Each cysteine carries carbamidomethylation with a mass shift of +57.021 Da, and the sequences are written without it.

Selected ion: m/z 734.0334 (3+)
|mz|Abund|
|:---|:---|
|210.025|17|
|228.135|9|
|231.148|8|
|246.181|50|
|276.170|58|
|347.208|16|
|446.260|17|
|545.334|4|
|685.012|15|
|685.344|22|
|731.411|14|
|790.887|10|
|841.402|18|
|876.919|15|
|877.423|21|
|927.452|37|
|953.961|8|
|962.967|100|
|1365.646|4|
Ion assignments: y2 (246.18), b2 (276.17), b3 (347.21), y4 (446.26), y5 (545.33), y18³⁺ (685.01), y18³⁺+i (685.34), y6 (731.41), y13²⁺ (790.89), y14²⁺ (841.40), y15²⁺ (876.92), y15²⁺+i (877.42), y16²⁺ (927.45), y17-H2O²⁺ (953.96), y17²⁺ (962.97), y11 (1365.65)
Proposed peptides:
  FKATATSQEDFDKWVAEVK	99%
Elemental formula: C100H150N24O32
Monoisotopic mass: 2199.0848 Da
Bonds covered: 11 of 18
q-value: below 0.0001
Precursor neutral mass: 2199.078 Da

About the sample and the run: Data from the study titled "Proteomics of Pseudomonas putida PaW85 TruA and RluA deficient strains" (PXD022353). Biological source: Pseudomonas putida KT2440. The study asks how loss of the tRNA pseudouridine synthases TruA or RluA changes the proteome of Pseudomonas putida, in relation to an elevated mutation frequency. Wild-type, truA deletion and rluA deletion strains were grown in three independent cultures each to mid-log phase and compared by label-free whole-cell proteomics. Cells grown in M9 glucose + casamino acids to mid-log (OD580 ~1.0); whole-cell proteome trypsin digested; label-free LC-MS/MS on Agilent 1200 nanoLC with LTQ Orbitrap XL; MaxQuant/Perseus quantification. The proteins underwent trypsin digestion. The experiment used LTQ Orbitrap XL as its mass spectrometer.